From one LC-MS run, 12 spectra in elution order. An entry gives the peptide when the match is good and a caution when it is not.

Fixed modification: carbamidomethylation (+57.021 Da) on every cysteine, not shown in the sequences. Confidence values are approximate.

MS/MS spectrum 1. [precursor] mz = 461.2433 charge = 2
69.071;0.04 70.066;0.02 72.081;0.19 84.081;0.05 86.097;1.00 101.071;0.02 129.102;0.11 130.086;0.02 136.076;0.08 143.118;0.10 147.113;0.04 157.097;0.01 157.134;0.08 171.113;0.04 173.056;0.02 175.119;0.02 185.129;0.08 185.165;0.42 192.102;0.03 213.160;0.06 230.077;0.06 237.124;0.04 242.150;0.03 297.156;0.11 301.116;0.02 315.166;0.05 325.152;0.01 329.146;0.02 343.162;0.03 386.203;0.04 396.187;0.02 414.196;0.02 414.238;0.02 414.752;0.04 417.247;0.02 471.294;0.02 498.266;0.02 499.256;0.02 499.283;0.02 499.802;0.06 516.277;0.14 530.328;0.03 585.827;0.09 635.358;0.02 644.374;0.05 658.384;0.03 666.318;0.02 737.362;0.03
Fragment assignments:
ion	m/z
L/I immonium	86.097
a_2	157.134
y_1	175.119
b_2	185.129
y_6-NH3 2+	325.152
y_8-NH3 2+	396.187
y_6	666.318
y_7	737.362
Putative peptide: LAAGSFEAR
Estimated probability: 90%

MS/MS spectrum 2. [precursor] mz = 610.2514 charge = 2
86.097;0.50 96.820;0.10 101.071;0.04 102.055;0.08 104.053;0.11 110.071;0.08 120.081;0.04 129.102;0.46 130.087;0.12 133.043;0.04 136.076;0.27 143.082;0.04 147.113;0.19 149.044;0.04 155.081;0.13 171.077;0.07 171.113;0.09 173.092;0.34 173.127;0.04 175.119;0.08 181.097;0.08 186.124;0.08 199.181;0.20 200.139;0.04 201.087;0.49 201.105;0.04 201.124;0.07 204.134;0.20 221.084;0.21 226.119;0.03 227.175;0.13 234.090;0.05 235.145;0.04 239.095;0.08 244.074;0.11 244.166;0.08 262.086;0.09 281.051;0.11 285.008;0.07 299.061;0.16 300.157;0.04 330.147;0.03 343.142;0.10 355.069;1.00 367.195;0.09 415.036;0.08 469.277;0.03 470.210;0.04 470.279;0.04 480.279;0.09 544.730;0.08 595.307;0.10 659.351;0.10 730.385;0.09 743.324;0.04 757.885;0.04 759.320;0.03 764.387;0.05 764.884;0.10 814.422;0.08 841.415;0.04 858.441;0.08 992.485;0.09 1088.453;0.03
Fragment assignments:
ion	m/z
M immonium	104.053
y_1-H2O	129.102
y_1-NH3	130.087
C(cam) immonium	133.043
Y immonium	136.076
y_1	147.113
a_2	201.105
b_3	330.147
y_3	470.210
y_9 2+	544.730
y_6	743.324
y_9	1088.453
Putative peptide: MPTM[Oxidation]AAMCYK
Estimated probability: 80%
Other contenders: MPTMAAM[Oxidation]CYK (10%)
The doubt is over which residue is modified.

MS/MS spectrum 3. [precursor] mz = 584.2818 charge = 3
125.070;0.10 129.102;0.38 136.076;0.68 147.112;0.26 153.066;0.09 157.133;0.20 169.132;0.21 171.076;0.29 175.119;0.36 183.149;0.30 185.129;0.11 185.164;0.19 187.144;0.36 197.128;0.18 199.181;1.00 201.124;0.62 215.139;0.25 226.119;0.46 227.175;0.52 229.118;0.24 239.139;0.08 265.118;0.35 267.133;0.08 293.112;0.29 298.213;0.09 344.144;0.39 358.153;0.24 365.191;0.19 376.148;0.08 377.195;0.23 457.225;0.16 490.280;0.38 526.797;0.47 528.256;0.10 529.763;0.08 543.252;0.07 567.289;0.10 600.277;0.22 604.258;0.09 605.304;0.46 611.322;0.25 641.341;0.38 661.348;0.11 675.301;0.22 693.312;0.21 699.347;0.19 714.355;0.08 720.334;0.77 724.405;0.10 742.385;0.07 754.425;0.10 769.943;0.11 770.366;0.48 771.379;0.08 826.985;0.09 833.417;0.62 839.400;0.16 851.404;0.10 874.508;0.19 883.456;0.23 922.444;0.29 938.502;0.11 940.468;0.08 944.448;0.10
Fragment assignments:
ion	m/z
Y immonium	136.076
y_1	175.119
a_2	265.118
b_2	293.112
int. IDD	344.144
b_3-H2O	376.148
y_3	377.195
int. IDDL	457.225
y_4	490.280
y_9 2+	529.763
b_5-H2O	604.258
y_5	605.304
b_6-H2O	675.301
b_6	693.312
y_6	720.334
y_7	833.417
y_8-NH3	944.448
Putative peptide: YETIDAPQIDDLMAR
Estimated probability: 99%

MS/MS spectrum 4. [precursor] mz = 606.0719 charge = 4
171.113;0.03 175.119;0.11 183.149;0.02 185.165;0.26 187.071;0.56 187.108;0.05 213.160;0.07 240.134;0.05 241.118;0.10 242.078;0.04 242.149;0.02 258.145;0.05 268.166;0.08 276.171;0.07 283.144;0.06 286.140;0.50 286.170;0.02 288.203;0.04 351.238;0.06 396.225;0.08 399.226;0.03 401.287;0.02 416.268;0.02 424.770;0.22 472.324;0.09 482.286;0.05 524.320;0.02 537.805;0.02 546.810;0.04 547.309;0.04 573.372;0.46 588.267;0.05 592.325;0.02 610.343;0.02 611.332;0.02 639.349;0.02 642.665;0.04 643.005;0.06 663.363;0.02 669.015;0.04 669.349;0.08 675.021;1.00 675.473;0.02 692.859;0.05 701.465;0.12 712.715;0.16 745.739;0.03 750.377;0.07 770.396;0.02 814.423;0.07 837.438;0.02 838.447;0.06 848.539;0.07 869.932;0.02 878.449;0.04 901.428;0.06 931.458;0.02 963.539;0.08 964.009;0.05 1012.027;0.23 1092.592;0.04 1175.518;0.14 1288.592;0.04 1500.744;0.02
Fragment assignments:
ion	m/z
int. AV	171.113
y_1	175.119
int. VI-CO	185.165
b_2	187.071
int. VI	213.160
int. LQ	242.149
a_3	258.145
int. IPG	268.166
int. FK	276.171
b_3	286.140
y_2	288.203
y_6 2+	351.238
int. PGLQ	396.225
b_4	399.226
y_3	401.287
y_7 2+	424.770
y_4	472.324
y_8 2+	482.286
int. PGLQK	524.320
y_9-H2O 2+	537.805
y_9 2+	546.810
y_9 2+ M+1	547.309
y_5	573.372
y_10 2+	611.332
int. PGLQKD	639.349
y_16 3+	642.665
y_16 3+ M+1	643.005
y_17 3+	675.021
y_11 2+	692.859
y_6	701.465
y_18 3+	712.715
y_19 3+	745.739
y_12 2+	750.377
y_13 2+	814.423
y_7	848.539
y_14-NH3 2+	869.932
y_14 2+	878.449
y_17 2+	1012.027
y_9	1092.592
Putative peptide: DAVIPGLQKDYEEDFKTALLR
Estimated probability: 99%

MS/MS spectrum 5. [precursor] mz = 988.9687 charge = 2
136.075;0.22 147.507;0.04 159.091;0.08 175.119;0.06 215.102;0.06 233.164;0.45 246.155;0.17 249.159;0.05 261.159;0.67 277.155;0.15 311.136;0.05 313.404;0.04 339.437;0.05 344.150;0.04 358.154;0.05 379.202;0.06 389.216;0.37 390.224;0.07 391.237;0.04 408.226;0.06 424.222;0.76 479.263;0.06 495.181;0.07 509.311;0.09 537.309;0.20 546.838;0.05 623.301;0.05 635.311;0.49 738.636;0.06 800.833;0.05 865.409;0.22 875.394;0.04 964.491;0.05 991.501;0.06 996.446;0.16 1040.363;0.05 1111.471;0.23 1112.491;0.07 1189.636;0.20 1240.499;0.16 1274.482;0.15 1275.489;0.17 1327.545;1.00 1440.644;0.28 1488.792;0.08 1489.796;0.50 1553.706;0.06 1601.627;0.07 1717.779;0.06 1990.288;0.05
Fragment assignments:
ion	m/z
Y immonium	136.075
y_1	175.119
a_2	233.164
y_2	246.155
int. YL-CO	249.159
b_2	261.159
int. YL	277.155
int. FY	311.136
b_3	424.222
a_4	509.311
b_4	537.309
y_5	635.311
y_7	865.409
y_8	996.446
y_9	1111.471
y_10	1240.499
y_11	1327.545
y_12	1440.644
y_13	1553.706
Putative peptide: LFYLISEDMTEPYEAR
Estimated probability: 99%

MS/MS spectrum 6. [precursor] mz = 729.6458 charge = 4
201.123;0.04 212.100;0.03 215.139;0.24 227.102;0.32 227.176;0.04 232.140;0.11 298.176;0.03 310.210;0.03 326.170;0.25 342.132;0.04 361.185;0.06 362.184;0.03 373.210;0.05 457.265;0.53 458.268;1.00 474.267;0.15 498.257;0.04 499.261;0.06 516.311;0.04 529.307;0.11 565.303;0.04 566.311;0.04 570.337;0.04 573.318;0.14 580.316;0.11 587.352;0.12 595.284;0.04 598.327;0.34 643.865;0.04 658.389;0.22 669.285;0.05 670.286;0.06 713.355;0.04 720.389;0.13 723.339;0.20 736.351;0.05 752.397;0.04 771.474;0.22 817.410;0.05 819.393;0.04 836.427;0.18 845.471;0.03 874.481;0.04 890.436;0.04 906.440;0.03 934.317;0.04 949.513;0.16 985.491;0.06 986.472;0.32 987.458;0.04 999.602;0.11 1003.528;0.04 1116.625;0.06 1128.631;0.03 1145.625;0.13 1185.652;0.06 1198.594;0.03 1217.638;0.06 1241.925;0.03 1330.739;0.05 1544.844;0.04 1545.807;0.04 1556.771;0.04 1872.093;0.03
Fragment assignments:
ion	m/z
b_2	215.139
b_3-H2O	310.210
y_9 2+	573.318
y_4	595.284
y_5	723.339
y_6-NH3	819.393
y_6	836.427
y_7	949.513
y_9	1145.625
b_11	1217.638
b_12	1330.739
b_14	1544.844
Putative peptide: TLIVDGYRGELLVDPEPVLLQEYQR
Estimated probability: 90%

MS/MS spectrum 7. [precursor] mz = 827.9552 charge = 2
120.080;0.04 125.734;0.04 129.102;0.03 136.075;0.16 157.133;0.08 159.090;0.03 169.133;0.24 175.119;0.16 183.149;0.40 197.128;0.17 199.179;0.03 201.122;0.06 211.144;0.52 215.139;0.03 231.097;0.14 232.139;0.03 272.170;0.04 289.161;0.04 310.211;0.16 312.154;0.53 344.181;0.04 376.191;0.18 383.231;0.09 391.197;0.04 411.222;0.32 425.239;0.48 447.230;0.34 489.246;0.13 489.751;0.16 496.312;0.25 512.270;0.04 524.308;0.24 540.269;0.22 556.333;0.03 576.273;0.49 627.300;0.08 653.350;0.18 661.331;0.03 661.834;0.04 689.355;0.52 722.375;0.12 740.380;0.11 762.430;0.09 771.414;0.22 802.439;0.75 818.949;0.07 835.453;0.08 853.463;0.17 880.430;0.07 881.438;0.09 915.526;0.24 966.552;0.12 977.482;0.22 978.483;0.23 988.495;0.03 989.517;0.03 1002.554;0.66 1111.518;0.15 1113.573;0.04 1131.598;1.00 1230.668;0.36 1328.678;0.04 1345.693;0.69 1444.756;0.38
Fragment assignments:
ion	m/z
int. PV-CO	169.133
y_1	175.119
a_2	183.149
int. PV	197.128
int. SL	201.122
b_2	211.144
y_2	289.161
b_3	310.211
int. PVD	312.154
y_3	376.191
int. PVDV	411.222
b_4	425.239
y_4	447.230
a_5	496.312
b_5	524.308
int. PVDVE	540.269
y_5	576.273
int. PVDVES	627.300
b_6	653.350
y_6	689.355
b_7-H2O	722.375
b_7	740.380
y_14 2+	771.414
y_7	802.439
parent-H2O 2+	818.949
b_8-H2O	835.453
b_8	853.463
y_8	915.526
b_9	966.552
y_9	1002.554
y_10	1131.598
y_11	1230.668
y_12-NH3	1328.678
y_12	1345.693
y_13	1444.756
Putative peptide: LPVDVESLLIEASNR
Estimated probability: 99%

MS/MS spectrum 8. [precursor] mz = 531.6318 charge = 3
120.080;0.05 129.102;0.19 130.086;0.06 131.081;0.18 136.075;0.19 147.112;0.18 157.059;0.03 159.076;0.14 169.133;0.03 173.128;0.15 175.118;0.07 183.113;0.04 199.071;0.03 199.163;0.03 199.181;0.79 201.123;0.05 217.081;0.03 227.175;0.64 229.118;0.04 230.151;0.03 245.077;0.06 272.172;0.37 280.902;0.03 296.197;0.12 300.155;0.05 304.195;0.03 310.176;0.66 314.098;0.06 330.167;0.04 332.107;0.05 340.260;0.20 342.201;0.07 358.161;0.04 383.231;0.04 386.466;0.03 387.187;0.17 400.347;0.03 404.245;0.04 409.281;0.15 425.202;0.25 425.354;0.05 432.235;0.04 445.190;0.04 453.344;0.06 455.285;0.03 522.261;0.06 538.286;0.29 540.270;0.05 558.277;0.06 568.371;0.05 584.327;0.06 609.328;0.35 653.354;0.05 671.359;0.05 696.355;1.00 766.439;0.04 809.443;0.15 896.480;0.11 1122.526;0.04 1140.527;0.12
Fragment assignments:
ion	m/z
y_1-H2O	129.102
y_1-NH3	130.086
int. SA-CO	131.081
Y immonium	136.075
y_1	147.112
int. SA	159.076
int. SL-CO	173.128
int. SL-H2O	183.113
int. ES-H2O	199.071
a_2	199.181
int. SL	201.123
int. ES	217.081
b_2	227.175
int. LD	229.118
int. DE	245.077
int. ALD	300.155
y_2	310.176
int. DES-H2O	314.098
int. ESL	330.167
int. DES	332.107
b_3	340.260
int. LLD	342.201
int. LDE	358.161
int. SALD	387.187
y_3	425.202
int. LDES	445.190
b_4	453.344
int. LLLD	455.285
y_4	538.286
b_5	568.371
y_5	609.328
y_6	696.355
b_7-H2O	766.439
y_7	809.443
y_8	896.480
y_10-H2O	1122.526
y_10	1140.527
Putative peptide: LLLLDESLSALDYK
Estimated probability: 99%

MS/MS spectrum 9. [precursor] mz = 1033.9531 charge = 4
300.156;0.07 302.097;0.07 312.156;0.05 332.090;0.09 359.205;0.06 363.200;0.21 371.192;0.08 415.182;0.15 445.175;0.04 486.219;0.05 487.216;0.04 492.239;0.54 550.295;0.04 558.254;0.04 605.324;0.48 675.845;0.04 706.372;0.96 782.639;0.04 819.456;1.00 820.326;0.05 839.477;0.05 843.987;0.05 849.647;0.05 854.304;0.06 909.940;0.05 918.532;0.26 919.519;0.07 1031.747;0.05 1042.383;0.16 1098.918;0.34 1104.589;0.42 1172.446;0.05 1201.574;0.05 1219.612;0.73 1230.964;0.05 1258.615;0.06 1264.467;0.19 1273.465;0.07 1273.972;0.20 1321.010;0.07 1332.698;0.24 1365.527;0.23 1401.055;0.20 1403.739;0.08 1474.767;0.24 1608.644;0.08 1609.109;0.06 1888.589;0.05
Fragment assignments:
ion	m/z
int. ALD	300.156
int. DAD	302.097
y_3	363.200
int. AALD	371.192
int. LDAD	415.182
y_4	492.239
y_5	605.324
y_6	706.372
y_7	819.456
b_13 2+	854.304
y_8	918.532
b_16 2+	1042.383
b_17 2+	1098.918
y_10	1104.589
b_18 2+	1172.446
y_11	1219.612
b_20-H2O 2+	1264.467
b_20 2+	1273.465
b_20 2+ M+1	1273.972
b_21-H2O 2+	1321.010
y_12	1332.698
b_22 2+	1365.527
b_23 2+	1401.055
y_13	1403.739
y_14	1474.767
Putative peptide: DDTQIHTHM[Oxidation]CYCEFNDIM[Oxidation]DSIAALDADVITIETSR
Estimated probability: 90%

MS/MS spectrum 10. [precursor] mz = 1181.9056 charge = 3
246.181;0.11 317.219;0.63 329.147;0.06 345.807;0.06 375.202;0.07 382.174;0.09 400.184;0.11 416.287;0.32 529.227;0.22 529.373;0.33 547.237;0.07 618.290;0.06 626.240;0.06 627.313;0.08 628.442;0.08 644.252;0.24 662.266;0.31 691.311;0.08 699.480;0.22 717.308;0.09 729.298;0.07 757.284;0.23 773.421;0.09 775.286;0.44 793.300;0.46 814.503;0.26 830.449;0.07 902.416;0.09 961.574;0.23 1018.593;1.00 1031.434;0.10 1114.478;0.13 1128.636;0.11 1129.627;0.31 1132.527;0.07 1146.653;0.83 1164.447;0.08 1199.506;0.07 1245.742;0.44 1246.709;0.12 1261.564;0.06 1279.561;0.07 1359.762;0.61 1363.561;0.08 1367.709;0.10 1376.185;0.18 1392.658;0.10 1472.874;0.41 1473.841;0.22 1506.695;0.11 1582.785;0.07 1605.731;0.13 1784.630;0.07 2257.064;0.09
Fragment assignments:
ion	m/z
y_2	246.181
y_3	317.219
b_4-H2O	329.147
int. FLN	375.202
b_5-H2O	400.184
y_4	416.287
b_6-H2O	529.227
y_5	529.373
b_6	547.237
y_6	628.442
b_7-H2O	644.252
b_7	662.266
y_7	699.480
b_8-H2O	775.286
b_8	793.300
y_8	814.503
y_9	961.574
y_10	1018.593
y_11-H2O	1128.636
y_11-NH3	1129.627
y_11	1146.653
y_12	1245.742
y_13	1359.762
b_14-H2O	1363.561
y_26-NH3 2+	1367.709
y_26 2+	1376.185
Putative peptide: SSATAEDMPDASFAGQQETFLNVQGFDAVLVAVK
Estimated probability: 90%

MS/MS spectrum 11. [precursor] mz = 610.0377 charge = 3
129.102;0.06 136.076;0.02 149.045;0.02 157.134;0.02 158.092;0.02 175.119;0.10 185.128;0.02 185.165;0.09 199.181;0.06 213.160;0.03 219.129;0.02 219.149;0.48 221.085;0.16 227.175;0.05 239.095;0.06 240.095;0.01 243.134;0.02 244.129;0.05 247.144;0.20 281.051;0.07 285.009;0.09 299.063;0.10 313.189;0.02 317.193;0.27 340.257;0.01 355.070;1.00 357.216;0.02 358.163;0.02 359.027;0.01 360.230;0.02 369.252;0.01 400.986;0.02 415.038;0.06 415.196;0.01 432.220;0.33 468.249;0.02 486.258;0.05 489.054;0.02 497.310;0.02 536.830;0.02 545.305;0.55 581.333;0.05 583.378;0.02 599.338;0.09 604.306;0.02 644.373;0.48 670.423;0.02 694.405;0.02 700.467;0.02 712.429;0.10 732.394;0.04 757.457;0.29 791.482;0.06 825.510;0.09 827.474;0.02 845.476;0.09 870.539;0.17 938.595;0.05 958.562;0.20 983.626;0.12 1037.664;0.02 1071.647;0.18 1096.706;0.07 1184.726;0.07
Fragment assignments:
ion	m/z
y_1-NH3	158.092
y_1	175.119
int. VL-CO	185.165
int. LI-CO	199.181
int. VL	213.160
a_2	219.149
int. LI	227.175
int. LE	243.134
int. DK	244.129
b_2	247.144
y_3	317.193
int. LIL	340.257
int. DKL	357.216
int. LED	358.163
b_3	360.230
y_4-NH3	415.196
y_4	432.220
int. LEDK	486.258
y_5	545.305
y_6	644.373
y_12 2+	670.423
b_6	732.394
y_7	757.457
y_14 2+	791.482
b_7-H2O	827.474
b_7	845.476
y_8	870.539
b_8	958.562
y_9	983.626
b_9	1071.647
y_10	1096.706
b_10	1184.726
Putative peptide: FVLEDKLILLVLDAAR
Estimated probability: 99%

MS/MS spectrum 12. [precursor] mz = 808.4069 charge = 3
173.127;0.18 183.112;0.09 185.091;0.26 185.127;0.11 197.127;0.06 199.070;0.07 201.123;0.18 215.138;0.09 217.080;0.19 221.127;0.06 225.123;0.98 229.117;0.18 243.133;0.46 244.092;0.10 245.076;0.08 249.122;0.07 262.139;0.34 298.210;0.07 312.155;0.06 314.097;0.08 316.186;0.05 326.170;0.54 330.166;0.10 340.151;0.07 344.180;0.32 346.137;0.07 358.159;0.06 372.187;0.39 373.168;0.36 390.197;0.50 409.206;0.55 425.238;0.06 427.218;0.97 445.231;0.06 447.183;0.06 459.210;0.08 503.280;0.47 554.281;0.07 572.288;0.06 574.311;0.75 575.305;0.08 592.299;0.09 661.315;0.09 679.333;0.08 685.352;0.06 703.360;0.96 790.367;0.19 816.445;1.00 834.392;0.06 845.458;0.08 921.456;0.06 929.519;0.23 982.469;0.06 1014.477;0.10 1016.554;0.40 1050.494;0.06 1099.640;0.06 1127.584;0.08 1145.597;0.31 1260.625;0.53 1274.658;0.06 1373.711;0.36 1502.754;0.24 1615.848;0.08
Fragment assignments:
ion	m/z
int. VT-CO	173.127
int. VT-H2O	183.112
int. AL	185.127
int. SE-H2O	199.070
int. VT	201.123
a_2	215.138
int. SE	217.080
int. TF-CO	221.127
b_2-H2O	225.123
int. LD	229.117
b_2	243.133
int. QD	244.092
int. DE	245.076
int. TF	249.122
y_2	262.139
int. SEL-H2O	312.155
a_3	316.186
b_3-H2O	326.170
int. SEL	330.166
int. ELD-H2O	340.151
b_3	344.180
int. ELD	358.159
y_3-H2O	372.187
y_3-NH3	373.168
y_3	390.197
b_4-H2O	427.218
b_4	445.231
int. SELE	459.210
y_4	503.280
y_5	574.311
b_5	592.299
b_6-H2O	661.315
b_6	679.333
y_6-H2O	685.352
y_6	703.360
b_7-H2O	790.367
y_7	816.445
b_8	921.456
y_8	929.519
y_9	1016.554
b_9	1050.494
y_10-H2O	1127.584
y_10	1145.597
y_11	1260.625
y_12	1373.711
y_13	1502.754
y_14	1615.848
Putative peptide: [Acetyl]-TVTTFSELELDESLLEALQDK
Estimated probability: 99%

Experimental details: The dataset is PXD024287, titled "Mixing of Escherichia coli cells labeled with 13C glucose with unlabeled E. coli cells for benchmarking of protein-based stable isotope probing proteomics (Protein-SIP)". Sample from Escherichia coli. Experimental condition: strain: K-12; material: cell pellet; medium: M9 minimal medium with glucose. Protein cleavage by trypsin. Precursors were fragmented using HCD; instrument: Q Exactive Plus.